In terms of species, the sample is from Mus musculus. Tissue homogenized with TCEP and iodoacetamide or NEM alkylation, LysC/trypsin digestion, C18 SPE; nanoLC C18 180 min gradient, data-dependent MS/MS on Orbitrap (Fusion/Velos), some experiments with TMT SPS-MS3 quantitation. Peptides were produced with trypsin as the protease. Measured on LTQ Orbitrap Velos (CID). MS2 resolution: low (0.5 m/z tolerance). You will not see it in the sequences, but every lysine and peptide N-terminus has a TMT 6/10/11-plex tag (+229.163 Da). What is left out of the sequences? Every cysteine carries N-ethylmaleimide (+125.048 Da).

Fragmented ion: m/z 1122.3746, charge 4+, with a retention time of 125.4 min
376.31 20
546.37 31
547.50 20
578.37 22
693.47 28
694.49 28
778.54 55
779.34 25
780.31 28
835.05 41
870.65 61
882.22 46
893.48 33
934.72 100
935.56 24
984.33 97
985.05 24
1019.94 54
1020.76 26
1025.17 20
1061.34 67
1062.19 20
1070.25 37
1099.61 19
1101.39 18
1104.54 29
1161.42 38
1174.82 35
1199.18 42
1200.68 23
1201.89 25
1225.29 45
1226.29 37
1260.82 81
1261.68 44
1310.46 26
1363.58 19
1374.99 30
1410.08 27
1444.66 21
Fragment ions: 376.31 is y1 +K; 578.37 is y3 +AM; 693.47 is y4 +D; 780.31 is y5 +S; 893.48 is y6 +I; 882.22 is y12^2+; 1025.17 is y15^2+ +NGD; 1174.82 is y18^2+ +IS(+27.99)A; 1225.29 is y19^2+ +T; 1260.82 is y20^2+ +A; 1310.46 is y21^2+ +V; 1410.08 is y23^2+ +AQ; 1099.61 is b6; 1200.68 is b7 +T; 778.54 is b10^2+ +PEE; 835.05 is b11^2+ +I; 870.65 is b12^2+ +A; 934.72 is b13^2+ +Q; 984.33 is b14^2+ +V; 1019.94 is b15^2+ +A; 1070.25 is b16^2+ +T
Interpretation: QSKPVTTPEEIAQVATIS(+27.99)ANGDKDIGNIISDAMK - 70%; else QSKPVTTPEEIAQVAT(+27.99)ISANGDKDIGNIISDAMK - 10%
Measured neutral mass: 4485.469 Da